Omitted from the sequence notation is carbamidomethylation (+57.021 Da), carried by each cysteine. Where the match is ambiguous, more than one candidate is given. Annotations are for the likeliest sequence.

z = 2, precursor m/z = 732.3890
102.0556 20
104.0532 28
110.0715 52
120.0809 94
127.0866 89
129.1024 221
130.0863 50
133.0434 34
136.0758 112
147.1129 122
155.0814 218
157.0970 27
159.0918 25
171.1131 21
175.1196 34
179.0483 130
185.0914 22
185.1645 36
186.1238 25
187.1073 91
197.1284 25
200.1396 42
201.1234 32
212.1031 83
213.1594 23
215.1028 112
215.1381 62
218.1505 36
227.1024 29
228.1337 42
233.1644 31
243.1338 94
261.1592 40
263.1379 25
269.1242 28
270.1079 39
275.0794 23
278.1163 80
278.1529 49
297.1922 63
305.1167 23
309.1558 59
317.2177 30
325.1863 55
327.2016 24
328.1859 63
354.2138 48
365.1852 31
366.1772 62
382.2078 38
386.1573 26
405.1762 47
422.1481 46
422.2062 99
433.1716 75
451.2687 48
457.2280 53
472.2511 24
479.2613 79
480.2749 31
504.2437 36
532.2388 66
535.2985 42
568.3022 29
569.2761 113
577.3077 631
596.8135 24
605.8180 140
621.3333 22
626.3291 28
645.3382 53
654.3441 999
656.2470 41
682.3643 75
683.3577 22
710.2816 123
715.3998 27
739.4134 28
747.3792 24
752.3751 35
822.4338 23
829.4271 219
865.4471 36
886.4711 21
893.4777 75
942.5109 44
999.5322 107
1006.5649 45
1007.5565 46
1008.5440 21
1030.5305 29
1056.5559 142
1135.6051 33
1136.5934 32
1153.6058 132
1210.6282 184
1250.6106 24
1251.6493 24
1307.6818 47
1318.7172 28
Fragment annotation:
| m/z | ion |
|---|---|
| 147.11 | y1+ +K |
| 278.15 | y2+ +M |
| 365.19 | y3+ +S |
| 422.21 | y4+ +G |
| 569.28 | y5+ +F |
| 682.36 | y6+ +L |
| 829.43 | y7+ +F |
| 942.51 | y8+ +I |
| 999.53 | y9+ +G |
| 1056.56 | y10+ +G |
| 1153.61 | y11+ +P |
| 577.31 | y11++ |
| 1210.63 | y12+ +G |
| 605.82 | y12++ |
| 1307.68 | y13+ +P |
| 654.34 | y13++ |
| 157.10 | b2+ +GV |
| 130.09 | y1-NH3+ |
| 405.18 | y4-NH3+ |
| 1135.61 | y11-H2O+ |
| 568.30 | y11-H2O++ |
| 596.81 | y12-H2O++ |
| 645.34 | y13-H2O++ |
| 129.10 | a2+ |
| 127.09 | int(PG-CO) |
| 155.08 | int(PG) |
| 171.11 | int(GI) |
| 197.13 | int(VP) |
| 212.10 | int(GPG) |
| 228.13 | int(GGI) |
| 233.16 | int(IF-CO) |
| 261.16 | int(IF) |
| 269.12 | int(GPGG) |
| 309.16 | int(PGPG) |
| 325.19 | int(PGGI) |
| 366.18 | int(PGPGG) |
| 479.26 | int(PGPGGI) |
| 104.05 | imm M |
| 120.08 | imm F |
Assignment: GVPGPGGIFLFGSMK
Chance of being right: 0.99
PTMs: none; Elemental formula: C69H106N16O17S; Monoisotopic mass: 1462.7643 Da; Intensity explained: 63%; Backbone bonds with an ion: 13 of 14; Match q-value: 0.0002; Precursor neutral mass: 1462.763 Da
Likely co-fragmented peptide: DVLEIADNLYVAK (2+), giving b2+ 215.10, y2+ 218.15, y3+ 317.22, b3+ 328.19, b4+ 457.23, y7+ 822.43, y8+ 893.48

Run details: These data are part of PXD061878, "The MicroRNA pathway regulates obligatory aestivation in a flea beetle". The biological source of the sample is Psylliodes chrysocephalus. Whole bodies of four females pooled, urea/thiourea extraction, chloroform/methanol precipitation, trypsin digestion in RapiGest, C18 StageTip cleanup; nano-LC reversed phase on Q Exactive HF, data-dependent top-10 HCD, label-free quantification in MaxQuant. Sample details: material: whole body, adult females (pool of 4). The protease used was trypsin. MS/MS fragmentation: HCD.